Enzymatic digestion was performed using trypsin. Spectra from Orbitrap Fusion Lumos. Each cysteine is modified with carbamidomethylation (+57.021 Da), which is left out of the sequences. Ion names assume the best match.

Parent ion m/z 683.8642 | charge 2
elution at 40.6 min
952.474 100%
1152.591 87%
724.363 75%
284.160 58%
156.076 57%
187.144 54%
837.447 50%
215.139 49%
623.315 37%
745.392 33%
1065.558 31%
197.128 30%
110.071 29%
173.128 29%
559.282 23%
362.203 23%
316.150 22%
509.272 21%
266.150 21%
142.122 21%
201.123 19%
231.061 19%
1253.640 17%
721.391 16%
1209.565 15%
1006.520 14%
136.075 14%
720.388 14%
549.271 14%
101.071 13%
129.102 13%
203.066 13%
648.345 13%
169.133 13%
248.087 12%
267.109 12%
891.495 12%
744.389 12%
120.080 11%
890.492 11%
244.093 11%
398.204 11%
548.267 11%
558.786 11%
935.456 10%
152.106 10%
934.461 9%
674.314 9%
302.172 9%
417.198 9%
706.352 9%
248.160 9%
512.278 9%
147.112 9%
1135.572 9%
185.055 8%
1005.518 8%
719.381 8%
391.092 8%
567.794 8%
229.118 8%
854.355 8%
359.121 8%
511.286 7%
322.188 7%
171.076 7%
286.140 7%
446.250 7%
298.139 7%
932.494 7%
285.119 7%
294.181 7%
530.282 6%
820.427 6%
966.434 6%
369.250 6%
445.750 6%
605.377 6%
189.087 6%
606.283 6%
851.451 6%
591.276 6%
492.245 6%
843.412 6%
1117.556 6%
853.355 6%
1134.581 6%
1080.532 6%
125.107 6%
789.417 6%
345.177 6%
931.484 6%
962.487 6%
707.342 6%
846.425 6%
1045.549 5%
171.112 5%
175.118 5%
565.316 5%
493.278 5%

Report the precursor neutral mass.
The neutral mass is 1365.714 Da, from (m/z − 1.00728) × 2.

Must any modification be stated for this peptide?
No.

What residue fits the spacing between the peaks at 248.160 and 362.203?
The observed gap, 114.043, agrees with the residue mass of asparagine (N), 114.043.

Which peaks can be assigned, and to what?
{"y1 +K": 147.112, "y2 +T": 248.160, "y3 +N": 362.203, "y4 +F": 509.272, "y5 +N": 623.315, "y6 +T": 724.363, "y7 +L": 837.447, "y8 +D": 952.474, "y9 +L": 1065.558, "y10 +S": 1152.591, "y11 +T": 1253.640, "b2 +LT": 215.139, "b3 +S": 302.172, "b5 +LD": 530.282, "b9": 1005.518, "y1-H2O": 129.102, "y3-NH3": 345.177, "y4-NH3": 492.245, "y5-NH3": 606.283, "y6-H2O": 706.352, "y6-NH3": 707.342, "y7-NH3": 820.427, "y8-H2O": 934.461, "y8-NH3": 935.456, "y10-H2O": 1134.581, "y10-NH3": 1135.572, "y10-H2O²⁺": 567.794, "b2-H2O": 197.128, "b3-H2O": 284.160, "a2": 187.144, "internal TS-H2O": 171.076, "internal SL-CO": 173.128, "internal TS": 189.087, "internal SL": 201.123, "internal LD": 229.118, "internal SLD-H2O": 298.139, "internal SLD": 316.150, "internal TSLD": 417.198, "immonium F": 120.080}

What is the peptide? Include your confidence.
LTSLDLTNFNTK [99%]

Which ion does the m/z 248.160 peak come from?
At m/z 248.160 the ion is y2, which denotes the last 2 residues (TK), charge 1+.